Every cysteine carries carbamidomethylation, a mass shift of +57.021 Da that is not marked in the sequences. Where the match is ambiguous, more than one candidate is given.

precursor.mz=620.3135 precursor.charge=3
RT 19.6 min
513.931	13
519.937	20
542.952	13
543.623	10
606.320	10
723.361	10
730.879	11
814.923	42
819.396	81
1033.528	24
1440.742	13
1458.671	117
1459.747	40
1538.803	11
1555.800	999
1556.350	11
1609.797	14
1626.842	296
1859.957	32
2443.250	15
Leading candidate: TMAPPNTITIPCHHIR - very likely, 90%
PTMs: only the fixed ones; Theoretical neutral mass: 1857.9342 Da; Error: -8.3 ppm; Backbone bonds with an ion: 4 of 15; Source protein: Translation initiation factor 5A-like N-terminal domain-containing protein (PDIGIT_LOCUS13997, A0A9W4UTE0); Protein positions: 368-383; Species: Periconia digitata; Residues whose order the peaks leave open: T1-M2, P4-I8, T9-I10, P11-R16
Peak identities:
m/z 819.396: y(6)
m/z 1033.528: y(8)
m/z 1555.800: y(13)
m/z 1626.842: y(14)
m/z 542.952: y(14)^3
m/z 1440.742: y(12)-18
m/z 1538.803: y(13)-17
m/z 1609.797: y(14)-17

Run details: Sampled organism(s): Periconia digitata. Sample details: strain: Y3 (CNCM I-4278); material: mycelium. Cleaved with trypsin. Spectrometer: timsTOF Pro.